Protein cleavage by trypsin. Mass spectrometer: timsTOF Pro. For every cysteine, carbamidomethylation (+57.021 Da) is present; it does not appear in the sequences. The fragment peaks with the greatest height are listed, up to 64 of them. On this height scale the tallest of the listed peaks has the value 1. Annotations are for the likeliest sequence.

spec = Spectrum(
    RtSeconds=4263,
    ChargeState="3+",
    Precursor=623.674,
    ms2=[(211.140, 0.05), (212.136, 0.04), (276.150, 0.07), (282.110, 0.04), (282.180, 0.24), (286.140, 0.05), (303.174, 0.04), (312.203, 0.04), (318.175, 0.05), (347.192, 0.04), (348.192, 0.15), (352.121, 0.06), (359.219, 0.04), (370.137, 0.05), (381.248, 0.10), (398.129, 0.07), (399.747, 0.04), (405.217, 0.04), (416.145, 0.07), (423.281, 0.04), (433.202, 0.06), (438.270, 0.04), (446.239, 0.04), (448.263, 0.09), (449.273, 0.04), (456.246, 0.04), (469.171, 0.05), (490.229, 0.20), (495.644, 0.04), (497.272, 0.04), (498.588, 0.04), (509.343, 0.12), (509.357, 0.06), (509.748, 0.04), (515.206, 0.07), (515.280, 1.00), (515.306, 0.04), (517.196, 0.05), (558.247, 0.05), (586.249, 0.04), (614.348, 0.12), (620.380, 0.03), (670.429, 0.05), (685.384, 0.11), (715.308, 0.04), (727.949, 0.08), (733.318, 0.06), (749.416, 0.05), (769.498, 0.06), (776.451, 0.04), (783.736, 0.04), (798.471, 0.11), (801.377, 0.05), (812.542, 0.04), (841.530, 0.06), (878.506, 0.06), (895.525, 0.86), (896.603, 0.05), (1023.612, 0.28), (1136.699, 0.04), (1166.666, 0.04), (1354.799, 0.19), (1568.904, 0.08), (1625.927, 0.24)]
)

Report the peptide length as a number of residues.
Its length is 19 residues.

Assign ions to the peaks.
347.192 is y3 +AEK; 515.280 is y5 +PA; 614.348 is y6 +V; 685.384 is y7 +A; 798.471 is y8 +L; 399.747 is y8 2+; 895.525 is y9 +P; 448.263 is y9 2+; 1023.612 is y10 +K; 1136.699 is y11 +I; 1354.799 is y13 +AF; 1568.904 is y15 +DV; 1625.927 is y16 +G; 416.145 is b5; 515.206 is b6 +V; 586.249 is b7 +A; 733.318 is b8 +F; 497.272 is y5-H2O; 878.506 is y9-NH3; 776.451 is y15-NH3 2+; 398.129 is b5-H2O; 715.308 is b8-H2O; 558.247 is a7; 282.180 is internal-PLA; 286.140 is internal-DVA; 381.248 is internal-PLAV

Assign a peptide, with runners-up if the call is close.
DGAGDVAFIKPLAVPAAEK
Conf.: 0.99

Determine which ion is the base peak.
The peak at m/z 515.280 is the ion y5, which here means the last 5 residues (PAAEK), charge 1+.

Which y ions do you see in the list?
y3, y5, y6, y7, y8, y9, y10, y11, y13, y15 and y16.

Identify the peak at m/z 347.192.
At m/z 347.192 the ion is y3, which denotes the last 3 residues (AEK), charge 1+.

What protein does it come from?
Serotransferrin-1 (tf1, P80426, Salmo salar), residues 210 to 228; it is shared, with other genes numbering 11.